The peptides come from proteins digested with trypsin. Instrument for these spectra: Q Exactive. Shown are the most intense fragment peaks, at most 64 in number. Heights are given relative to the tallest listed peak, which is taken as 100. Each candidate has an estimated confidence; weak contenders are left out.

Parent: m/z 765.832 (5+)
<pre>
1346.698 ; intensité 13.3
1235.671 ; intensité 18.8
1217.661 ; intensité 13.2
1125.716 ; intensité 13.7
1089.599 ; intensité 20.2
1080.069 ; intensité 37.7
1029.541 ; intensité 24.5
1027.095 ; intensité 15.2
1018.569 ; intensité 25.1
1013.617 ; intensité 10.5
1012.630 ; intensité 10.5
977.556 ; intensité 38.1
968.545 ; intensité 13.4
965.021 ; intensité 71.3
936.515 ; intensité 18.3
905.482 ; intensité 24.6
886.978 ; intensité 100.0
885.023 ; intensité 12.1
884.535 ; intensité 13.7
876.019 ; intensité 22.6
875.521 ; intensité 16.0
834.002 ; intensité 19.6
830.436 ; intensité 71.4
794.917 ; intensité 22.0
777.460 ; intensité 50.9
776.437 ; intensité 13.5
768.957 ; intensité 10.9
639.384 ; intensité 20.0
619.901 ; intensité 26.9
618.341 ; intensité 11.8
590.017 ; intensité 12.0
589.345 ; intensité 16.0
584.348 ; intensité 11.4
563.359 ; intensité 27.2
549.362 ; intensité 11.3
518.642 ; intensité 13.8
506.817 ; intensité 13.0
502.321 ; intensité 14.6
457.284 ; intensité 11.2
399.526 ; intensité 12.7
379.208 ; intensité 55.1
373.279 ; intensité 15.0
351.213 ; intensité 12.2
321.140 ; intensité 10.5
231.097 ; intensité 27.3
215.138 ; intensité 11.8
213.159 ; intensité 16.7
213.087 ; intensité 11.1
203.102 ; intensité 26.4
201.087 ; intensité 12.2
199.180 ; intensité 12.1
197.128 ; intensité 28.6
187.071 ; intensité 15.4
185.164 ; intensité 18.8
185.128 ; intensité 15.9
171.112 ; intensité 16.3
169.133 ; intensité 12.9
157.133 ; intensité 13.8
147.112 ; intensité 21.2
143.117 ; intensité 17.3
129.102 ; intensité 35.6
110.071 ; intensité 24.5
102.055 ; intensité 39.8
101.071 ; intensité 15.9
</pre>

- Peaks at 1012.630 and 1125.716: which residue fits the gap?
  The peaks are 113.086 apart, matching leucine or isoleucine (L/I) with residue mass 113.084.

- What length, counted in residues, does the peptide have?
  A total of 36 residues.

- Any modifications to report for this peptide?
  No.

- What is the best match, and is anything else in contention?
  1. GLAHPLKPVVLLGSNGLTEGVLAEIEQALEHHELIK (0.99)

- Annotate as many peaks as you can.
  101.071 -> immonium Q, 102.055 -> immonium E, 110.071 -> immonium H, 129.102 -> y_1-H2O, 143.117 -> a_2, 147.112 -> y_1, 157.133 -> internal-LA-CO, 169.133 -> internal-PV-CO, 171.112 -> b_2, 185.128 -> internal-LA, 185.164 -> internal-VL-CO, 187.071 -> internal-EG, 197.128 -> internal-PV, 201.087 -> internal-AE, 203.102 -> internal-TE-CO, 213.087 -> internal-TE-H2O, 213.159 -> internal-VL, 215.138 -> internal-LT, 231.097 -> internal-TE, 351.213 -> a_4, 373.279 -> y_3, 379.208 -> b_4, 457.284 -> b_9^2, 502.321 -> y_4, 506.817 -> b_10^2, 518.642 -> b_16^3, 563.359 -> b_11^2, 589.345 -> b_6, 590.017 -> b_18^3, 619.901 -> b_12^2, 639.384 -> y_5, 776.437 -> y_6, 777.460 -> b_16^2, 794.917 -> y_13^2, 830.436 -> y_14^2, 834.002 -> b_17^2, 875.521 -> b_18-H2O^2, 876.019 -> b_18-NH3^2, 884.535 -> b_18^2, 886.978 -> y_15^2, 905.482 -> y_7, 936.515 -> y_16^2, 965.021 -> y_17^2, 968.545 -> b_20-H2O^2, 977.556 -> b_20^2, 1012.630 -> b_10, 1018.569 -> y_8, 1027.095 -> b_21^2, 1029.541 -> y_18^2, 1080.069 -> y_19^2, 1089.599 -> y_9, 1125.716 -> b_11, 1217.661 -> y_10, 1346.698 -> y_11

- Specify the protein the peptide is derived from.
  RNA-binding protein YhbY (yhbY, P0AGK6, Escherichia coli), residues 13 to 48.

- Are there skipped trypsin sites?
  It has none.

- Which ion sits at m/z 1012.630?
  m/z 1012.630 corresponds to b_10, i.e. the first 10 residues (GLAHPLKPVV), charge 1+.

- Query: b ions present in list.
  b2, b4, b6, b9, b10, b11, b12, b16, b17, b18, b20 and b21.